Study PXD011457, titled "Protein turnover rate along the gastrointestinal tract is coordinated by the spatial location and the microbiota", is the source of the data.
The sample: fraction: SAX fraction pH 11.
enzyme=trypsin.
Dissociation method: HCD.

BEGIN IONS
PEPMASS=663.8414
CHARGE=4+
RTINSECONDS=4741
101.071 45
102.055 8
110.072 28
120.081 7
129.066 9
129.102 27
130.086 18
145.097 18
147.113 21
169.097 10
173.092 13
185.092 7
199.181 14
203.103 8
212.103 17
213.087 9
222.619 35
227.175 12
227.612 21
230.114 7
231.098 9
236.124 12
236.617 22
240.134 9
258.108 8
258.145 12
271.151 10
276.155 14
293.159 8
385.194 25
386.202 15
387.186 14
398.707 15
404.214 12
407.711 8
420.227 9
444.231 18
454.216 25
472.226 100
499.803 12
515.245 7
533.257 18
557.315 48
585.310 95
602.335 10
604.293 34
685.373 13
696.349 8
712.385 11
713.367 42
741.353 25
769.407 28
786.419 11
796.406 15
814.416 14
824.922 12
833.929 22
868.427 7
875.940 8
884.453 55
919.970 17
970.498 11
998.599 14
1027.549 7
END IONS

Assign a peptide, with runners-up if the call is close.
RNNSLQTATENTQARILHAEQEK, firm, 99%

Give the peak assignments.
101.071  imm Q
102.055  imm E
110.072  imm H
129.102  y1-H2O+
130.086  y1-NH3+
145.097  internal-TA-CO
147.113  y1+
173.092  internal-TA
199.181  internal-IL-CO
203.103  internal-TE-CO
212.103  internal-QT-H2O
213.087  internal-TE-H2O
227.175  internal-IL
227.612  b4-H2O++
230.114  internal-QT
231.098  internal-TE
236.617  b4++
258.108  internal-EQ
258.145  y2-H2O+
271.151  b2+
276.155  y2+
293.159  b5++
385.194  b3+
386.202  y3-H2O+
387.186  y3-NH3+
398.707  b7-H2O++
404.214  y3+
407.711  b7++
444.231  a4+
454.216  b4-H2O+
472.226  b4+
515.245  y4-H2O+
533.257  y4+
557.315  a5+
585.310  b5+
604.293  y5+
685.373  a6+
712.385  y12++
713.367  b6+
741.353  y6+
769.407  y13++
786.419  a7+
796.406  b7-H2O+
814.416  b7+
824.922  y14-H2O++
833.929  y14++
868.427  b8-NH3+
875.940  y15-NH3++
884.453  y15++
919.970  y16++
970.498  y17++

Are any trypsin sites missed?
The chain stayed uncut after R1 and R15, which makes 2.